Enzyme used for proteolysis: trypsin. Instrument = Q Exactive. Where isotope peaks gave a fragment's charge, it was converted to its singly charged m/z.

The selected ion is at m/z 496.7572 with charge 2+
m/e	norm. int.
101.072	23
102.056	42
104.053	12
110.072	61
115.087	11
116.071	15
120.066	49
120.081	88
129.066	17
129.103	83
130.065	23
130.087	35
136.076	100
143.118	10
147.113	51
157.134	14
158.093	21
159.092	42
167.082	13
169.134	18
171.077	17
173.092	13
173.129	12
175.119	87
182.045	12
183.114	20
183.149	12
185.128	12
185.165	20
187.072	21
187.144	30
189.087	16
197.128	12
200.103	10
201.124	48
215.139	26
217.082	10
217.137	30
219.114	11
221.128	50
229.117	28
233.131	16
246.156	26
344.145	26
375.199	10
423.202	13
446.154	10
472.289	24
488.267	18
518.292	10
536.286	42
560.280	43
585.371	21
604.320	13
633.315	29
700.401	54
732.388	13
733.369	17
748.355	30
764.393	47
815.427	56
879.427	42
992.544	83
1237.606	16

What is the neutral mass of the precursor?
991.500 Da, found by subtracting 1.00728 from the m/z and multiplying the difference by 2.

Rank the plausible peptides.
{"IDDIIM(+15.99)TR": 0.99}

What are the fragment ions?
175.119  y1
423.202  y3
536.286  y4
764.393  y6
879.427  y7
229.117  b2
344.145  b3
158.093  y1-NH3
472.289  y4-CH4SO
585.371  y5-CH4SO
700.401  y6-CH4SO
815.427  y7-CH4SO
201.124  a2
104.053  M immonium

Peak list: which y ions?
y1, y3, y4, y6 and y7.

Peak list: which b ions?
b2 and b3.

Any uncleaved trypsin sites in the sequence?
There are none.

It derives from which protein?
T-complex protein 1 subunit delta (Tb10.70.7050, Q38CD4), residues 528 to 535.